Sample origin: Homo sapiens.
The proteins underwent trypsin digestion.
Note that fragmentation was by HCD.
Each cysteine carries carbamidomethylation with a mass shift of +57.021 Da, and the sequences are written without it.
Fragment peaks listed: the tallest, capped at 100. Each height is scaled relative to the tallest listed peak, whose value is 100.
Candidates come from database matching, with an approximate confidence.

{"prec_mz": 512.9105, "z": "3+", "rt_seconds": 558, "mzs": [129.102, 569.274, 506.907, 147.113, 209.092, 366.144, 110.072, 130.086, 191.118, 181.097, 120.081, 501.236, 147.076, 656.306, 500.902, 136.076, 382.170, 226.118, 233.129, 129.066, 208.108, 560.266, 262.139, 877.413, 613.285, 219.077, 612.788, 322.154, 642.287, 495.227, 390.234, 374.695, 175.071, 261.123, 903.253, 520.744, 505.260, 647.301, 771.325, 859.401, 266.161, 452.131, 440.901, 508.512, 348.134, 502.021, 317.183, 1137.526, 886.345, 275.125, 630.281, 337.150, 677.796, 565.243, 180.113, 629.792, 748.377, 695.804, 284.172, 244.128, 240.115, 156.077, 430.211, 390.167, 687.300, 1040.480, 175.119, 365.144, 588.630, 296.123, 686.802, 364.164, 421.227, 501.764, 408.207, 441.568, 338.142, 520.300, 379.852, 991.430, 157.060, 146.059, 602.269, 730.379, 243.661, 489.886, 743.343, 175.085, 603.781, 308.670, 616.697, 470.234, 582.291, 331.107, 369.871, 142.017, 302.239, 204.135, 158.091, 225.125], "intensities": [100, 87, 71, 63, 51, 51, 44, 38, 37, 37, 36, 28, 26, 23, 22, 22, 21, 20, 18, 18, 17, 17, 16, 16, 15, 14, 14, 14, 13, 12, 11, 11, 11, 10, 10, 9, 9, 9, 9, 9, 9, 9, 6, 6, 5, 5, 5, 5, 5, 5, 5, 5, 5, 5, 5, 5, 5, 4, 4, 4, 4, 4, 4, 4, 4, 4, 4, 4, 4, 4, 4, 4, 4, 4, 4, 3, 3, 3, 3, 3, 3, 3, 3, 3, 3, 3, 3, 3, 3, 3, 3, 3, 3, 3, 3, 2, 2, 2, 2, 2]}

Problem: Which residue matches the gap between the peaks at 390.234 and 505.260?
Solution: A gap of 115.026 fits aspartate (D), residue mass 115.027.

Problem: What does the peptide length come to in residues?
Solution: A total of 13 residues.

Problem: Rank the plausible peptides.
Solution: QPSSPYEDKDKDK (confident, 99%)

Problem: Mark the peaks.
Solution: 129.102 y1-H2O, 130.086 y1-NH3, 136.076 Imm-Y, 147.076 SS-CO internal, 147.113 y1, 157.060 SS-H2O internal, 175.071 SS internal, 208.108 b2-H2O, 209.092 b2-NH3, 226.118 b2, 233.129 PY-CO internal, 244.128 y2-H2O, 261.123 PY internal, 262.139 y2, 296.123 b3-NH3, 308.670 y5-NH3++, 317.183 y5++, 374.695 y6++, 382.170 b4-H2O, 390.167 PYE internal, 390.234 y3, 430.211 y7-H2O++, 505.260 y4, 506.907 precursor-H2O+++, 520.744 y8++, 560.266 y9-H2O++, 565.243 b10-H2O++, 569.274 y9++, 603.781 y10-H2O++, 612.788 y10++, 613.285 y10++ isotope, 642.287 b6-H2O, 647.301 y11-H2O++, 656.306 y11++, 686.802 b12-H2O++, 687.300 b12-NH3++, 695.804 b12++, 730.379 y6-H2O, 748.377 y6, 771.325 b7-H2O, 859.401 y7-H2O, 877.413 y7, 886.345 b8-H2O, 1040.480 y8, 1137.526 y9